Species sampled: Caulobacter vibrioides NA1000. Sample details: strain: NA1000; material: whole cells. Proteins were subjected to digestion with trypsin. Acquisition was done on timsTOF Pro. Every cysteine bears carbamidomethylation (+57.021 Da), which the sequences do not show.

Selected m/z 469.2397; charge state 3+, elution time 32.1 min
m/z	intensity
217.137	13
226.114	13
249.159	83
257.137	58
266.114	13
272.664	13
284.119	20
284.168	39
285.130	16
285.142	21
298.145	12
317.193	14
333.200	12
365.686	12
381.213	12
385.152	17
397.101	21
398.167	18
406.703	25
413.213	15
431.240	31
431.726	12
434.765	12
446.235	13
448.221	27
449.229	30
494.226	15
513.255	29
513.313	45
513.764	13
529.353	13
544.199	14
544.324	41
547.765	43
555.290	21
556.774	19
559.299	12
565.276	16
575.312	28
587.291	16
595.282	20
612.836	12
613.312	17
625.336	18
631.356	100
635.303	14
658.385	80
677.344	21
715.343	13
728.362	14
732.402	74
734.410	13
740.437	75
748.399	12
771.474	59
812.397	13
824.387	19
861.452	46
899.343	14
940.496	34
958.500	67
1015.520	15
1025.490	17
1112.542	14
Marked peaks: 249.159 [a2]; 272.664 [y4 2+]; 284.168 [y2]; 398.167 [int NGPE]; 431.240 [y3]; 448.221 [b4]; 544.324 [y4]; 556.774 [y10-NH3 2+]; 613.312 [y11-NH3 2+]; 631.356 [y5]; 732.402 [y6]; 861.452 [y7]; 940.496 [y8-H2O]; 958.500 [y8]; 1015.520 [y9]; 1112.542 [y10-NH3]
Matches: {"YLNGPETSLFHK": 0.99}
Modifications: none
Mass error: -4.6 ppm
Bonds covered: 8 of 11
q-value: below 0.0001
Observed mass: 1404.697 Da